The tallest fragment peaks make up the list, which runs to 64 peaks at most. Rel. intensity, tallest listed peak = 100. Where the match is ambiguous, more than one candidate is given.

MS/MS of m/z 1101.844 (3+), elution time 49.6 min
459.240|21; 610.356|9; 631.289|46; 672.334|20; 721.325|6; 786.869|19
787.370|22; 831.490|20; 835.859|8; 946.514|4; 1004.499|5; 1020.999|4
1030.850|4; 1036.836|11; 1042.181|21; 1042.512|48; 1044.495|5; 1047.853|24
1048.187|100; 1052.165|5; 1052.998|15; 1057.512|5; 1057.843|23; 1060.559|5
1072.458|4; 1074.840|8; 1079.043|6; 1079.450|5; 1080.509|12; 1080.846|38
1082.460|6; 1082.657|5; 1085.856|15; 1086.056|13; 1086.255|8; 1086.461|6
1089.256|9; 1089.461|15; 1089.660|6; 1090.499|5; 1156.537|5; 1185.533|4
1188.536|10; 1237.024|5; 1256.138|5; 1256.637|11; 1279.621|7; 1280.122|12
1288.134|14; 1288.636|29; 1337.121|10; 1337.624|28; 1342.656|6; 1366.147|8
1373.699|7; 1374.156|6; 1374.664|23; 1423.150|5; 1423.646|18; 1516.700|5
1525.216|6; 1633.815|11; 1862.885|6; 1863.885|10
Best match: (tmt)-NDGDGNK(tmt)S(ph)DNDM(ox)LGQQNDLNNNK(tmt)
Posterior probability: 90%
Explained intensity: 43%
Backbone bonds with an ion: 8 of 22
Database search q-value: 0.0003
Protein match: XAP-5 DNA binding protein, putative (PF3D7_0530600, Q8I3G2)
Protein's organism: Plasmodium falciparum
What each peak is: {"b2": 459.240, "b4": 631.289, "b9-H3PO4 2+": 672.334, "b9 2+": 721.325, "b11-H3PO4 2+": 786.869, "b11-H3PO4 2+ isotope": 787.370, "y5": 831.490, "b11 2+": 835.859, "y6": 946.514, "y7": 1060.559, "precursor-CH4SO 3+": 1080.509, "precursor-CH4SO 3+ isotope": 1080.846, "b18 2+": 1237.024, "y19-H3PO4 2+": 1288.134, "y19-H3PO4 2+ isotope": 1288.636, "y19 2+": 1337.121, "y19 2+ isotope": 1337.624, "y10": 1373.699, "y21-H3PO4 2+": 1374.156, "y21 2+": 1423.150, "y21 2+ isotope": 1423.646, "y12": 1633.815, "y14": 1862.885, "y14 isotope": 1863.885}

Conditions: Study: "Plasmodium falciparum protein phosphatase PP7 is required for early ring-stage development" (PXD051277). Sample organism: Plasmodium falciparum 3D7. Recorded for this sample: strain: 3D7 DiCre PP7-HA:loxP; material: schizonts (saponin-lysed parasite pellet); medium: RPMI 1640 with Albumax II in human erythrocytes; extract: SMOAC phosphopeptide enrichment, basic reversed-phase fractionation; tmt channels: vehicle (DMSO) vs rapamycin-induced PP7 disruption, 5 each; fraction: fraction 4. Protein digestion was performed with trypsin. These are CID spectra acquired on Orbitrap Eclipse.